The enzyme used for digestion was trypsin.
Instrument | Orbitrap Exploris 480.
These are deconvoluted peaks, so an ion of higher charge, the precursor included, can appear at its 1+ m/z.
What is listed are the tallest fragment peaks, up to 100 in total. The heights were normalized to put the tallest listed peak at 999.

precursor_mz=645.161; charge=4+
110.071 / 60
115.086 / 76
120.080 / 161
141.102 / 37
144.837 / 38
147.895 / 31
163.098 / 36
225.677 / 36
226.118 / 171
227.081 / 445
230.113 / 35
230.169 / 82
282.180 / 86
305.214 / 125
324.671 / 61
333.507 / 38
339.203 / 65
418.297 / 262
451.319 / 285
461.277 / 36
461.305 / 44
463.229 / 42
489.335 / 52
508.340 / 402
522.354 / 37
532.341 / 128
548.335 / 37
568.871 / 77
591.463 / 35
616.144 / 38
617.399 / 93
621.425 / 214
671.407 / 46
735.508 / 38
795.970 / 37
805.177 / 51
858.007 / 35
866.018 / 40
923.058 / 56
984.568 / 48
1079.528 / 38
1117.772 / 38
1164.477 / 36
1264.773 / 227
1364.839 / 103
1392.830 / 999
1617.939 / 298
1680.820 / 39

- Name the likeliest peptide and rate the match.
  [+304.2071]-ALVDK[+304.2071]EQPQLIILGK[+304.2071] (confidence 98%)

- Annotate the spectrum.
  226.118 internal QP, 305.214 cleaved tag, 339.203 internal PQL, 451.319 y(1), 489.335 b(2), 508.340 y(2), 548.335 internal DK[+304.2071], 621.425 y(3), 866.018 b(10)^2, 1264.773 b(6), 1364.839 a(7), 1392.830 b(7), 1617.939 b(9)

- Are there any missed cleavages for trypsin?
  Missed sites: 1, after K5.